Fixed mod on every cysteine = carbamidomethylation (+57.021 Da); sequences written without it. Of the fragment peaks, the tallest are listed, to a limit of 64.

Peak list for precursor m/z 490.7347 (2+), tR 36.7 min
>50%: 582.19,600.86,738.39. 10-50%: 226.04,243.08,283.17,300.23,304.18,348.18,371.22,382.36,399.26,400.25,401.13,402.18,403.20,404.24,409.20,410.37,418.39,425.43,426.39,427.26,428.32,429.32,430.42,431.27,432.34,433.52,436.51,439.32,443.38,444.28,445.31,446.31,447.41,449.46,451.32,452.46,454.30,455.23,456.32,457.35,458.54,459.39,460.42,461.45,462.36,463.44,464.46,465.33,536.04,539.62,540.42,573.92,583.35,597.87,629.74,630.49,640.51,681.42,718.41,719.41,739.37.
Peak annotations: [(226.04, "b2-NH3"), (243.08, "b2"), (283.17, "b3-NH3"), (300.23, "b3"), (304.18, "y2"), (399.26, "b4"), (451.32, "y3"), (452.46, "y3 M+1"), (582.19, "y4"), (583.35, "y4 M+1"), (681.42, "y5"), (738.39, "y6"), (739.37, "y6 M+1")]
Peptide: NQGVMFER
Match confidence: confident
Close rivals: -
Formula: C41H65N13O13S
Mass error: +0.3 ppm
Intensity explained: 27%
Order not shown by the fragments: N1-Q2, E7-R8

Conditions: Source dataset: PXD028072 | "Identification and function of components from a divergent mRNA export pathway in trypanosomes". Species: Trypanosoma cruzi Dm28c. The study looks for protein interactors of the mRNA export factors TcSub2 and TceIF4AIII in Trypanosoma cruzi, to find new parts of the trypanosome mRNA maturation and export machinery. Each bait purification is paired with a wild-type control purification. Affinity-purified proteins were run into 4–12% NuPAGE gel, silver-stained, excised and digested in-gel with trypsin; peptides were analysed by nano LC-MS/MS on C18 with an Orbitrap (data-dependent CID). Sample details: strain: Dm28c; genotype: wild type. Peptides were produced with trypsin as the protease. Acquired on LTQ Orbitrap XL ETD. Fragment m/z values are accurate only to about 0.5.